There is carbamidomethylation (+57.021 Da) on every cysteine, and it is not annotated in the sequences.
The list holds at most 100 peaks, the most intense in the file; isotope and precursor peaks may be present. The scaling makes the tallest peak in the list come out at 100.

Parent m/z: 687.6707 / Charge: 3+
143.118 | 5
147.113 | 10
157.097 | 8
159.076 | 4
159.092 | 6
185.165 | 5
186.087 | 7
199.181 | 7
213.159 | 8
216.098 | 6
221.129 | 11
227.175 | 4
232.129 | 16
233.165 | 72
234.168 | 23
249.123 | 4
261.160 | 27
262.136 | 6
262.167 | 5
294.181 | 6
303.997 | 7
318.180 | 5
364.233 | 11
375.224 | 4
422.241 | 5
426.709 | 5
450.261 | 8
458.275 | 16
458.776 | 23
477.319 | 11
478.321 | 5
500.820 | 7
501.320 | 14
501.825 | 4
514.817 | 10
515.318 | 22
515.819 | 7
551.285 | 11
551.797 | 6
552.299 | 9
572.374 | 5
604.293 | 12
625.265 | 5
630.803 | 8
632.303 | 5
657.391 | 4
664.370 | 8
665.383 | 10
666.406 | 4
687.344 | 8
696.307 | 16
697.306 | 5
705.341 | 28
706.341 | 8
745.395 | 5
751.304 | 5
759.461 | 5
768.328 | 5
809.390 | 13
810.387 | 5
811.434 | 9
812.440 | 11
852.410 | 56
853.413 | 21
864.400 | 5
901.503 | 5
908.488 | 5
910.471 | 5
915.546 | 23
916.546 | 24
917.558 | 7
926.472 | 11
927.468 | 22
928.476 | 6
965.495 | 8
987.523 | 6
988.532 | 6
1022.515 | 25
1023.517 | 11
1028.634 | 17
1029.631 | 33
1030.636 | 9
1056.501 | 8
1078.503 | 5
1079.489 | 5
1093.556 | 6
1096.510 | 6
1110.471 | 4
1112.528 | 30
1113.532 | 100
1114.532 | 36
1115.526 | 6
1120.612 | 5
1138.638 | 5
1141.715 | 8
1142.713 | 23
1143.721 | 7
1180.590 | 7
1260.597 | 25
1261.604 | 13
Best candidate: ANNTFYGLSAGIFTNDIDK [99%]
Modifications: none | Calculated monoisotopic mass: 2059.9851 Da | Intensity explained: 19% | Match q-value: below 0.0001 | From protein: Aldehyde dehydrogenase 1A1 (ALDH1A1, P48644) | Residues: 421-439 | Organism: Bos taurus | Neutral mass: 2059.990 Da | Order not fixed by the main ion series: A1-N2, N3-G7, N15-D16, I17-D18
What each peak is: 147.113 y1 +K, 375.224 y3 +ID, 604.293 y5 +ND, 705.341 y6 +T, 852.410 y7 +F, 426.709 y7++, 965.495 y8 +I, 1022.515 y9 +G, 1093.556 y10 +A, 1180.590 y11 +S, 186.087 b2 +AN, 768.328 b7, 1096.510 b11, 751.304 b7-NH3, 1078.503 b11-H2O, 1079.489 b11-NH3, 706.341 y6 isotope, 853.413 y7 isotope, 1023.517 y9 isotope
Further peaks fit a co-eluting peptide: IFGEDFIEQFK, charge 2, m/z 686.85; its peaks: 261.160 b2, 294.181 y2, 318.180 b3, 422.241 y3, 551.285 y4, 664.370 y5, 811.434 y6, 1112.528 y9

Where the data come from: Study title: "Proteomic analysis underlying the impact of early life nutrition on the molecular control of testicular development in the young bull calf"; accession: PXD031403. Sample species: Bos taurus. The sample: material: testes parenchyma. The digesting enzyme was trypsin. Fragmentation: HCD; instrument: Q Exactive.